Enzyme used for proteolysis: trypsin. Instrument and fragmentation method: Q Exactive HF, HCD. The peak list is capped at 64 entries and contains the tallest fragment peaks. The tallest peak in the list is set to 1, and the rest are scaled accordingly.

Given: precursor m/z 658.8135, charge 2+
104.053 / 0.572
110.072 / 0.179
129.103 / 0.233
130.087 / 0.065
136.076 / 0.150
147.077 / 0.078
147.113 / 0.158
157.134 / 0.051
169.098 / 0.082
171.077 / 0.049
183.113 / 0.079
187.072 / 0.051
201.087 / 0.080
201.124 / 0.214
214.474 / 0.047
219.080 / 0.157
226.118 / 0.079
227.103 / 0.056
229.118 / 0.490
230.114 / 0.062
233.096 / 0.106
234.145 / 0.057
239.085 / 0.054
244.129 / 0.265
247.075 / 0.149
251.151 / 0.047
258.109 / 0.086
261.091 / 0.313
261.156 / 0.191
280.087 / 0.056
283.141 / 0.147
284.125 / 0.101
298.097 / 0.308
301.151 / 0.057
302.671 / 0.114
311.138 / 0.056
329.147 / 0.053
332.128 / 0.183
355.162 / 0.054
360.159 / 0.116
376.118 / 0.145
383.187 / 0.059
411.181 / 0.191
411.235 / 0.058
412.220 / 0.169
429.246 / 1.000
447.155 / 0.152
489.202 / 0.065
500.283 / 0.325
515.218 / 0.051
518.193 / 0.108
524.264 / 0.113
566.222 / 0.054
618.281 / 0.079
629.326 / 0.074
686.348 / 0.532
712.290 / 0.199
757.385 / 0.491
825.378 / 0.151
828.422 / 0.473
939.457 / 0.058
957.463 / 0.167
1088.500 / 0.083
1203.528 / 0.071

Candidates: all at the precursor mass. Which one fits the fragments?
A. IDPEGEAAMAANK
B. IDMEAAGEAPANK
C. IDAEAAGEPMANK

Option B, IDMEAAGEAPANK. Matching b and y ions: 5 for A, 14 for B and 5 for C.

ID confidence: near certain
Assigned peaks: 429.25 y4 | 104.05 imm(M) | 686.35 y7 | 757.39 y8 | 229.12 b2 | 828.42 y9 | 500.28 y5 | 261.09 int(ME) | 244.13 y2-NH3 | 129.10 y1-H2O | 201.12 a2 | 261.16 y2 | 332.13 int(MEA) | 412.22 y4-NH3 | 957.46 y10 | 147.11 y1 | 219.08 int(DM-CO) | 447.16 int(DMEA) | 247.08 int(DM) | 283.14 int(PAN) | 376.12 int(DME) | 360.16 b3 | 233.10 int(ME-CO) | 258.11 int(AGE) | 1088.50 y11 | 169.10 int(AP) | 201.09 int(EA) | 629.33 y6 | 1203.53 y12 | 130.09 y1-NH3 | 489.20 b4 | 411.24 y4-H2O | 939.46 y10-H2O | 355.16 int(GEAP) | 329.15 int(EAAG) | 187.07 int(GE)